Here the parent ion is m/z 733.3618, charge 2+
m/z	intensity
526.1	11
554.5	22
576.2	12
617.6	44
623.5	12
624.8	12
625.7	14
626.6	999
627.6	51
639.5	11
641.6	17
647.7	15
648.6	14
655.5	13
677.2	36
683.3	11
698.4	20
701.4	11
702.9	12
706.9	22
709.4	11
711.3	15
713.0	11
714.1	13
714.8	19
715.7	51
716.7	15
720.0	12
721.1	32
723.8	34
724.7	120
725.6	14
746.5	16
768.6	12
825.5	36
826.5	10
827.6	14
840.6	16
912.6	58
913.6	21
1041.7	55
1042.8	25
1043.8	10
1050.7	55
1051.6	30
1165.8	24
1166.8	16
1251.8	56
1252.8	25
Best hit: ITPIESGESETFR (0.99)
Modifications: none
Formula: C63H100N16O24
Share of listed intensity explained: 69%
Bonds covered: 5 of 12
Protein: Peroxin/Ferlin domain-containing protein (SELMODRAFT_447723, D8T1T1)
Protein positions: 2514-2526
Taxon: Selaginella moellendorffii
Residues whose order the peaks leave open: P3-I4, G7-R13
Marked peaks:
- 825.5: y7
- 912.6: y8
- 1041.7: y9
- 1251.8: y11
- 626.6: y11^2+
- 677.2: y12^2+
- 554.5: b5
- 617.6: y11-H2O^2+
- 724.7: precursor-H2O^2+
- 826.5: y7 isotope
- 913.6: y8 isotope
- 1042.8: y9 isotope
- 1252.8: y11 isotope

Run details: Source organism: Selaginella moellendorffii. Recorded for this sample: run type: fraction series; material: green tissue; extract: native protein extract, size exclusion chromatography; fraction: SEC fraction 04. Digest: trypsin. The measurements were made on Orbitrap Fusion Lumos. Fragment tolerance: 0.5 m/z.